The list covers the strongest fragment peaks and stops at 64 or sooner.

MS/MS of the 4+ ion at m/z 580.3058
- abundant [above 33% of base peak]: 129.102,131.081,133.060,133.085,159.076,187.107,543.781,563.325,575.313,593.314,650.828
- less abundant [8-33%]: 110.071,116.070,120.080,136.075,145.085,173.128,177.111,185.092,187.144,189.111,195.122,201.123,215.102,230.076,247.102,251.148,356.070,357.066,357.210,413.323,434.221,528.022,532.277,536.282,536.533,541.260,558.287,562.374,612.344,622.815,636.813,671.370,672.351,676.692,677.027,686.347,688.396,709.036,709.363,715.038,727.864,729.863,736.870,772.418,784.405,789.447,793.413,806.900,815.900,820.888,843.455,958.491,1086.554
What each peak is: 133.060: y1+, 247.102: y2+, 575.313: y5+, 688.396: y6+, 789.447: y7+, 159.076: b2+, 612.344: b6+, 622.815: b11++, 672.351: b12++, 729.863: b13++, 815.900: b15++, 230.076: y2-NH3+, 671.370: y6-NH3+, 772.418: y7-NH3+, 843.455: y8-NH3+, 806.900: b15-H2O++, 131.081: a2+, 173.128: internal SL-CO, 185.092: internal PS, 187.107: internal VD-CO, 201.123: internal SL, 215.102: internal VD, 136.075: Y immonium
Candidate: SAPSLRPKDYEVDATLKSLNN (near certain, 99%)
Modifications: none | Molecular formula: C100H164N28O35 | Mass error: +1.2 ppm | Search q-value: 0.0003 | Source protein: Collagen alpha-2(I) chain (COL1A2, P08123) | Protein positions: 1124-1144 | Measured neutral mass: 2317.194 Da | Order taken from the database: S1-A2, P3-R6, P7-E11, K17-L19

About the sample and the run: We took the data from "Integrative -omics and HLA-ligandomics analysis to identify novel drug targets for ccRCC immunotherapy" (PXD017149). Biological source: Homo sapiens. Recorded for this sample: material: tumor tissue; clinical group: clear cell renal cell carcinoma; extract: HLA class II peptides (Tü39 and L243 immunoprecipitation). Proteolytic digestion was not part of the sample preparation. Mass spectrometer LTQ Orbitrap, fragmentation HCD.